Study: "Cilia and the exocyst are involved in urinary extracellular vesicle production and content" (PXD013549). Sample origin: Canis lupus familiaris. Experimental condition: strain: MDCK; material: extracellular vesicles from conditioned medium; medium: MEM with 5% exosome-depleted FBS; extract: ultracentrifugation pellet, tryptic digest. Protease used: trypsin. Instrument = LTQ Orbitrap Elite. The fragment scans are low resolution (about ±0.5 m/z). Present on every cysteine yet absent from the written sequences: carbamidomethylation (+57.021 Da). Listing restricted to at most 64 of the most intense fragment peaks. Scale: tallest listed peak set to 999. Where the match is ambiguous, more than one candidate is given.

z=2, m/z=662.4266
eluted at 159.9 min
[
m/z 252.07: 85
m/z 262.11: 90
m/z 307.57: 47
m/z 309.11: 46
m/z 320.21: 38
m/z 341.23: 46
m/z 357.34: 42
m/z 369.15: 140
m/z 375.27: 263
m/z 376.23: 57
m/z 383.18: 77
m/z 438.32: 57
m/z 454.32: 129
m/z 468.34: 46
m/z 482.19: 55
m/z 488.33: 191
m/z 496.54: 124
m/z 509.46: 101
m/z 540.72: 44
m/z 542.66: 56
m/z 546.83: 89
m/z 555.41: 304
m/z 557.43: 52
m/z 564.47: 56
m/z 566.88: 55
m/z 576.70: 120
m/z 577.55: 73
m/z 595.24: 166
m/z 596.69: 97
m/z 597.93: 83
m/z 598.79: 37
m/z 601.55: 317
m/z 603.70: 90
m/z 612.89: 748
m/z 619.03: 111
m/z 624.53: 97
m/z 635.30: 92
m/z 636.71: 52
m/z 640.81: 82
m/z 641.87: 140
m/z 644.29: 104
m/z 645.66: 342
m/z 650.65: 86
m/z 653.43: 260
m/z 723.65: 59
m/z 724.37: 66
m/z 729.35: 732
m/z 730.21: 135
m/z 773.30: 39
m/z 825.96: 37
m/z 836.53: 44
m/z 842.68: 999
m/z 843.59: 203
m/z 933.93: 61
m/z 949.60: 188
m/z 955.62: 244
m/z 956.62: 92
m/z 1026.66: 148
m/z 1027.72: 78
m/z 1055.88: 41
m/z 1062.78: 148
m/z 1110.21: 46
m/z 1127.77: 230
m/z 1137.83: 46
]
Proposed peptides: {"VPTALLQLLLSR": "99%"}
Modified residues: none
Calculated monoisotopic mass: 1322.8286 Da
Error: +7.6 ppm
Protein: Galectin-3-binding protein (CANT1, A0A8C0RWJ2)
Protein positions: 678-689
Species: Canis lupus
Observed mass: 1322.839 Da
Order taken from the database: S11-R12
Peak assignments: 842.68 y7, 612.89 y11++, 729.35 y6, 601.55 y5, 555.41 y10-H2O++, 375.27 y3, 653.43 prec-H2O++, 955.62 y8, 1127.77 y10, 843.59 y7 isotope, 488.33 y4, 949.60 b9, 595.24 b6, 1026.66 y9, 1062.78 b10, 369.15 b4, 730.21 y6 isotope, 454.32 a5, 956.62 y8 isotope, 262.11 y2, 1027.72 y9 isotope, 376.23 y3 isotope, 564.47 y10++, 482.19 b5, 341.23 a4, 836.53 b8, 357.34 y3-H2O